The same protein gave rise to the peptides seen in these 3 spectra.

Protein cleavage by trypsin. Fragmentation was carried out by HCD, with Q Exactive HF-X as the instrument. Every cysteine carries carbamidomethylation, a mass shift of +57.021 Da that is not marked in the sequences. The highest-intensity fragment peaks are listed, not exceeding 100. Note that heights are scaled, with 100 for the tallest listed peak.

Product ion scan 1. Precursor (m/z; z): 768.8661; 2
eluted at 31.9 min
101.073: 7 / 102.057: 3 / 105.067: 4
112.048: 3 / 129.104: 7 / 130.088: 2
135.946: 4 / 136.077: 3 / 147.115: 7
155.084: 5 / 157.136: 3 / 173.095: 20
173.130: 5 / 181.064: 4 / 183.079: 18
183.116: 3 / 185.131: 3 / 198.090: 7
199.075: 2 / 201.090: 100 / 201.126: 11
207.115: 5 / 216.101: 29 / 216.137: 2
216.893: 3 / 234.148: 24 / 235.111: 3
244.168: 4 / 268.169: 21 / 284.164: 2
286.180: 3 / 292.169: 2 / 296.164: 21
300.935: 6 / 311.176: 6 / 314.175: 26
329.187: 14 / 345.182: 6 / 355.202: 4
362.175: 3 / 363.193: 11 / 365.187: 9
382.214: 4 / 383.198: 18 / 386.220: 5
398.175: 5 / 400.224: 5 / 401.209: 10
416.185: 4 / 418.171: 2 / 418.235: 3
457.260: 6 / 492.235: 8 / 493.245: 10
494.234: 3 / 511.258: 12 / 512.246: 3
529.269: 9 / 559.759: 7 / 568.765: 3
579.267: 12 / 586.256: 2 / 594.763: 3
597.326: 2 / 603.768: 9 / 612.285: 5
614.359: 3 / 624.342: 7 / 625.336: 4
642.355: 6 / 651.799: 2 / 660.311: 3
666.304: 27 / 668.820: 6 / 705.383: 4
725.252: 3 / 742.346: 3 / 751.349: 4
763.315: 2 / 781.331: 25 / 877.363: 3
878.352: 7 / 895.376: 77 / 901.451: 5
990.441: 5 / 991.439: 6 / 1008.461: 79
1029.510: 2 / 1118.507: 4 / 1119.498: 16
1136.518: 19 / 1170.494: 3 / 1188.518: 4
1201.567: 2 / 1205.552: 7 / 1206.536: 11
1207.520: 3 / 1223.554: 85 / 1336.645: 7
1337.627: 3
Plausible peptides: {"EAISQLNDSSEESK": "99%"}
Interpreted peaks:
m/z 147.115: y1
m/z 234.148: y2
m/z 363.193: y3
m/z 492.235: y4
m/z 579.267: y5
m/z 666.304: y6
m/z 781.331: y7
m/z 895.376: y8
m/z 1008.461: y9
m/z 1136.518: y10
m/z 568.765: y10²⁺
m/z 1223.554: y11
m/z 612.285: y11²⁺
m/z 1336.645: y12
m/z 668.820: y12²⁺
m/z 201.090: b2
m/z 314.175: b3
m/z 401.209: b4
m/z 529.269: b5
m/z 642.355: b6
m/z 129.104: y1-H2O
m/z 130.088: y1-NH3
m/z 216.137: y2-H2O
m/z 345.182: y3-H2O
m/z 763.315: y7-H2O
m/z 877.363: y8-H2O
m/z 878.352: y8-NH3
m/z 991.439: y9-NH3
m/z 1118.507: y10-H2O
m/z 1119.498: y10-NH3
m/z 559.759: y10-H2O²⁺
m/z 1205.552: y11-H2O
m/z 1206.536: y11-NH3
m/z 603.768: y11-NH3²⁺
m/z 660.311: y12-NH3²⁺
m/z 183.079: b2-H2O
m/z 296.164: b3-H2O
m/z 383.198: b4-H2O
m/z 511.258: b5-H2O
m/z 512.246: b5-NH3
m/z 624.342: b6-H2O
m/z 102.057: a1
m/z 173.095: a2
m/z 286.180: a3
m/z 614.359: a6
m/z 157.136: int(AI-CO)
m/z 173.130: int(IS-CO)
m/z 183.116: int(IS-H2O)
m/z 185.131: int(AI)
m/z 198.090: int(SQ-H2O)
m/z 201.126: int(IS)
m/z 216.101: int(SQ)
m/z 311.176: int(ISQ-H2O)
m/z 329.187: int(ISQ)
m/z 400.224: int(AISQ)
m/z 101.073: Q immonium

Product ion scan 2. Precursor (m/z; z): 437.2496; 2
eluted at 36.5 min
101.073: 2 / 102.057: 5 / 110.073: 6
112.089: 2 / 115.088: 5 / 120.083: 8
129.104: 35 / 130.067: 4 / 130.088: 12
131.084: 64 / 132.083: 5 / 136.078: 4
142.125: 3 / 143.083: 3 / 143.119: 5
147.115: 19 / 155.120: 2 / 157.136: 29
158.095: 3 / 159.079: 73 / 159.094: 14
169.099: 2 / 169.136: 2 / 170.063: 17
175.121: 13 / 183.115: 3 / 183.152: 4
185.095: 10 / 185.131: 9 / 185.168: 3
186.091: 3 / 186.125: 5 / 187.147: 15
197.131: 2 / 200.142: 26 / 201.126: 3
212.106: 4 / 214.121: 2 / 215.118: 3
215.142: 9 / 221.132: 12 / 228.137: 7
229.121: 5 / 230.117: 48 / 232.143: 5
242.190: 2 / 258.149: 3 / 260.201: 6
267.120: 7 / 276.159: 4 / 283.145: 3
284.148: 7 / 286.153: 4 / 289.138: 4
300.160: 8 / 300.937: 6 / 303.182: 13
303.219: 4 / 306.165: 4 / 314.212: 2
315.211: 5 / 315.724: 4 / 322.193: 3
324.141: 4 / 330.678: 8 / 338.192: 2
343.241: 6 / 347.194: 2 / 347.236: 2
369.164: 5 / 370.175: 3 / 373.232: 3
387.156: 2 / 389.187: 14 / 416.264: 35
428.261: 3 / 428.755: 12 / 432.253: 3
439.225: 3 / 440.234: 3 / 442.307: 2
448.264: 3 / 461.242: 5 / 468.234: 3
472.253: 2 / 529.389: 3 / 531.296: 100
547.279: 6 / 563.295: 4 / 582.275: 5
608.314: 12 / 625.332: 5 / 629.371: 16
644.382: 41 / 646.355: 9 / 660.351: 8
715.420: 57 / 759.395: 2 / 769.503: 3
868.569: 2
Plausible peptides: {"SAAIDLAGR": "99%"}
Interpreted peaks:
m/z 175.121: y1
m/z 232.143: y2
m/z 303.182: y3
m/z 416.264: y4
m/z 531.296: y5
m/z 644.382: y6
m/z 715.420: y7
m/z 159.079: b2
m/z 230.117: b3
m/z 158.095: y1-NH3
m/z 215.118: y2-NH3
m/z 286.153: y3-NH3
m/z 212.106: b3-H2O
m/z 131.084: a2
m/z 115.088: int(AA-CO)
m/z 143.083: int(AA)
m/z 157.136: int(AI-CO)
m/z 185.131: int(AI)
m/z 201.126: int(ID-CO)
m/z 229.121: int(ID)
m/z 300.160: int(AID)
m/z 112.089: R-NH3 immonium

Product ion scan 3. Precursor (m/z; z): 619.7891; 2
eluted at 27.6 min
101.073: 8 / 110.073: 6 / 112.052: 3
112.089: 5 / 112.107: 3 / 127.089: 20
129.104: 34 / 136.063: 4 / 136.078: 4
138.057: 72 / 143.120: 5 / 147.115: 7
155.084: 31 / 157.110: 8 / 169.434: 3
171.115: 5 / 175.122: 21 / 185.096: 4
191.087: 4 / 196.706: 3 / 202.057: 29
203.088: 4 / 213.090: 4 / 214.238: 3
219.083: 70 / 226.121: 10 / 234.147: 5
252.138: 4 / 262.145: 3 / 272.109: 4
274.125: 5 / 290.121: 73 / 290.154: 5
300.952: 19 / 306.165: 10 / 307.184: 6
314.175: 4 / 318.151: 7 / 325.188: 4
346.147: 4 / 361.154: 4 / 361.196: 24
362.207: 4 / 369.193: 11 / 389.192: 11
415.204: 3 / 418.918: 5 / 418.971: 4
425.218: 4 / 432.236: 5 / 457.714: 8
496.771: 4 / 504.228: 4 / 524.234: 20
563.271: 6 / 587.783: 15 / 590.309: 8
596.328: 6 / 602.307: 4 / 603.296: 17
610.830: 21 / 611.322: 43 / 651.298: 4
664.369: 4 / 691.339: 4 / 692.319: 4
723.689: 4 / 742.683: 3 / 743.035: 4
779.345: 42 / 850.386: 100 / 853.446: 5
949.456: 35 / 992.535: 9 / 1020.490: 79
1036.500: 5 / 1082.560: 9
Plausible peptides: {"AM[+15.9949]AVASEQEMR": "99%"}
Interpreted peaks:
m/z 175.122: y1
m/z 306.165: y2
m/z 563.271: y4
m/z 692.319: y5
m/z 779.345: y6
m/z 850.386: y7
m/z 949.456: y8
m/z 1020.490: y9
m/z 219.083: b2
m/z 290.121: b3
m/z 389.192: b4
m/z 157.110: y1-H2O
m/z 155.084: b2-CH4SO
m/z 226.121: b3-CH4SO
m/z 272.109: b3-H2O
m/z 191.087: a2
m/z 361.196: a4
m/z 143.120: int(AV-CO)
m/z 171.115: int(AV)
m/z 318.151: int(M[+15.9949]AV)
m/z 101.073: Q immonium
m/z 112.089: R-NH3 immonium

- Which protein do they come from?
  Flotillin-like protein FloA (yqfA, A0A1D2LVS8, Brochothrix thermosphacta).

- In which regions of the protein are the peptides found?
  SAAIDLAGR (113-121), AMAVASEQEMR (259-269), EAISQLNDSSEESK (318-331).

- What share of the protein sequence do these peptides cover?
  34 of its 335 residues (10%).